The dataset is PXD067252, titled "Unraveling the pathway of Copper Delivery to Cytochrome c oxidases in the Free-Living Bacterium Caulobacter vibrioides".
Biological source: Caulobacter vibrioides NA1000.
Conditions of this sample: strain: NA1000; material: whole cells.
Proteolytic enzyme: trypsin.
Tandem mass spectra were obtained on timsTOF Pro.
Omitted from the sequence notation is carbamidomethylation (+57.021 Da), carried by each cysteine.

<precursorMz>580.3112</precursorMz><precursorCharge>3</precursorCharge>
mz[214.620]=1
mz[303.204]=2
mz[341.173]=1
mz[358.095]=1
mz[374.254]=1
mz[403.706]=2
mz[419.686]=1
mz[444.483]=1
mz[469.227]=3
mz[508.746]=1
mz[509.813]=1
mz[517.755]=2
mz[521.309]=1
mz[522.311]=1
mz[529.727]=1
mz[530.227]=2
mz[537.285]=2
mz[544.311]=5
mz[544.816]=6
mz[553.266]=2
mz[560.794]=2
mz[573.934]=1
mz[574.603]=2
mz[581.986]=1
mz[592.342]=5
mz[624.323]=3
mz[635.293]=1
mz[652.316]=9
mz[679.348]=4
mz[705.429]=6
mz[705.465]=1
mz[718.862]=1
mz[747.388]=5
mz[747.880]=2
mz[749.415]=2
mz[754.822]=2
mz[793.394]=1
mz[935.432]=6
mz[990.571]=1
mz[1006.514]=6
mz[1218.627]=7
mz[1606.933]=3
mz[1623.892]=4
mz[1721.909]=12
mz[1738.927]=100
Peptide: DKDRHPGEVLAFAGVK
Conf.: 0.99
Mods: none
Calculated monoisotopic mass: 1737.9162 Da
Precursor mass error: -2.6 ppm
Bonds covered: 10 of 15
From protein: Methyltransferase (CCNA_01415, A0A0H3C813)
Protein positions: 59-74
Observed mass: 1737.912 Da
Order taken from the database: K2-H5, F12-A13, V15-K16
Peaks accounted for:
303.20	y3
403.71	b7²⁺
508.75	b9-H2O²⁺
517.76	b9²⁺
521.31	y5
544.31	y11²⁺
544.82	y11²⁺ isotope
592.34	y6
624.32	a5
635.29	b5-NH3
652.32	b5
705.43	y7
718.86	b13²⁺
747.39	b14²⁺
935.43	b8
990.57	y10
1218.63	b11
1623.89	y15
1738.93	precursor